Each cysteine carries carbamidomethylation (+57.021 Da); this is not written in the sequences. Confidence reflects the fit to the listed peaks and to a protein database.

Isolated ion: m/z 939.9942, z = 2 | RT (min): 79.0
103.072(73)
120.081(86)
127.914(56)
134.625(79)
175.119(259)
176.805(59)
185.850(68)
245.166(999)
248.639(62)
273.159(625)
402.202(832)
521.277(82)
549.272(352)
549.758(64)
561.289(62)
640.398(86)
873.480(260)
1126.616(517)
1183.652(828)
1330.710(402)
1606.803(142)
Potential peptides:
* (+26.02)-FVEFFGPGVAQLSIADR: probable
Modifications: an acetaldehyde adduct on the N-terminus | Theoretical neutral mass: 1877.9676 Da | Mass error: +3.3 ppm | Intensity explained: 91% | Bonds covered: 8 of 16 | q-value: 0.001 | From protein: Cytoplasmic aconitate hydratase (ACO1, P21399) | Protein positions: 277-293 | Taxon: Homo sapiens | Order not fixed by the main ion series: F1-V2, P7-V9, A10-L12, S13-D16
Annotation: Imm-F 120.081, y1+ 175.119, a2+ 245.166, b2+ 273.159, b3+ 402.202, a4+ 521.277, b4+ 549.272, y5+ 561.289, y8+ 873.480, y11+ 1126.616, y12+ 1183.652, y13+ 1330.710, y15+ 1606.803

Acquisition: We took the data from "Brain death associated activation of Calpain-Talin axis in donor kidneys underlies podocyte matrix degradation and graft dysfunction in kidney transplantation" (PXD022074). This one is from Homo sapiens. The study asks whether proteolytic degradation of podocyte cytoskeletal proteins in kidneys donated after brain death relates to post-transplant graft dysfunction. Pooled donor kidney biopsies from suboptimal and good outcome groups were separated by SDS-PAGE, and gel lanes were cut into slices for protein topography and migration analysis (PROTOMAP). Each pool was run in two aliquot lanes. Sample conditions: run type: fraction series; material: kidney cortex biopsy, pooled; fraction: gel slice 08. The proteins had been digested by trypsin. Data were collected on Q Exactive HF.